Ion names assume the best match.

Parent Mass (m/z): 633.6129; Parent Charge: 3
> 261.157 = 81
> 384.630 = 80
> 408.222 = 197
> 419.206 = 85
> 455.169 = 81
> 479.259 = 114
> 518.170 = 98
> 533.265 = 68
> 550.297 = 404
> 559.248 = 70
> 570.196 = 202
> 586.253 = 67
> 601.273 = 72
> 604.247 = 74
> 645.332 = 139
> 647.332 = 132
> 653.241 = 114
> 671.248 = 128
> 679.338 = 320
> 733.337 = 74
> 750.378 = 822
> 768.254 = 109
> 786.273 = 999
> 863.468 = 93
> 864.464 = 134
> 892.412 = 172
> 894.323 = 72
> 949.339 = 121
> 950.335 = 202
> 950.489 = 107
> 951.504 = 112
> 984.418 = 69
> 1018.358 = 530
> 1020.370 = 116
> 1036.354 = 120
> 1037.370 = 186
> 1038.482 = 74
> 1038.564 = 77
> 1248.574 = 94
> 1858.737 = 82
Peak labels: 261.157: y2, 384.630: b7-H2O^2+, 408.222: y3, 455.169: b4, 479.259: y4, 533.265: y5-NH3, 550.297: y5, 570.196: b5, 653.241: b6-H2O, 671.248: b6, 679.338: y6, 733.337: y7-NH3, 750.378: y7, 768.254: b7-H2O, 786.273: b7, 863.468: y8, 949.339: b8, 950.489: y9, 1018.358: b9-H2O, 1036.354: b9
Matches: {"HMN[Deamidated]ADTDYSIAEAAFNK": 0.90}
Formula: C81H119N21O30S
Calculated mass: 1897.8152 Da
Cleavages seen: 12 of 16
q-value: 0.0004
Protein's organism: Escherichia coli
Residues whose order the peaks leave open: H1-A4, N16-K17

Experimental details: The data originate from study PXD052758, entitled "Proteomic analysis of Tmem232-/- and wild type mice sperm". Sample species: Mus musculus. Conditions of this sample: material: sperm from caudal epididymis; time: 8 weeks old; multiplexed genotypes: Tmem232 knockout and wild type. The sample was digested using trypsin. Note that the instrument was timsTOF Pro. Fragments with a clear isotope pattern were recalculated as singly charged ions.